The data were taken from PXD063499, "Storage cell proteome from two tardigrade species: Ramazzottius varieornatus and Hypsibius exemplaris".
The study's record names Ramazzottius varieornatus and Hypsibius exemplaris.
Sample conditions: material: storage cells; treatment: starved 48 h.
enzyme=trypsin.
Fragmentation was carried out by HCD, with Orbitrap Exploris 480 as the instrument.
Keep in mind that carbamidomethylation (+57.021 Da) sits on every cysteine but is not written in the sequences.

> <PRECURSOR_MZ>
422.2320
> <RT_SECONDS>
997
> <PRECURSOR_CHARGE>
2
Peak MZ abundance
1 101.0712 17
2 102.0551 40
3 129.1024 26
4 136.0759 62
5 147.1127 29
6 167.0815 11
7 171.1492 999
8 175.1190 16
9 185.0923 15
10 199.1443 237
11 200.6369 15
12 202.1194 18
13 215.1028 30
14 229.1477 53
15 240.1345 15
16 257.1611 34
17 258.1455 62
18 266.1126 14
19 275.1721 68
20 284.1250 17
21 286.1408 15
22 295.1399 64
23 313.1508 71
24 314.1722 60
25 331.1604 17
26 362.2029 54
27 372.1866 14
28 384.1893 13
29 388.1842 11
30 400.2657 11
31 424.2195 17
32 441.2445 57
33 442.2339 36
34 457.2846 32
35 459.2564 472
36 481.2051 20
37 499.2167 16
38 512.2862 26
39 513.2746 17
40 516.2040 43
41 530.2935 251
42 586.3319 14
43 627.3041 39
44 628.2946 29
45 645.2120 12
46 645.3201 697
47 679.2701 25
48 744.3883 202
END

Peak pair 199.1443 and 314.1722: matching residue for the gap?
gap=115.0279; residue=aspartate (D); residue mass=115.0269

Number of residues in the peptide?
A total of 8 residues.

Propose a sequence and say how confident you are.
VVDAPSQK
Assignment confidence: 99%
Next best: none in contention

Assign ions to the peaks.
101.0712,immonium Q
129.1024,y1-18
147.1127,y1
167.0815,int(PS-18)
171.1492,a2
185.0923,int(PS)
199.1443,b2
215.1028,int(VD)
257.1611,y2-18
258.1455,y2-17
275.1721,y2
284.1250,int(DAP)
286.1408,int(VDA)
295.1399,int(PSQ-18)
313.1508,int(PSQ)
314.1722,b3
362.2029,y3
384.1893,int(APSQ)
441.2445,y4-18
442.2339,y4-17
459.2564,y4
512.2862,y5-18
530.2935,y5
627.3041,y6-18
628.2946,y6-17
645.3201,y6
744.3883,y7

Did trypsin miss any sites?
Zero.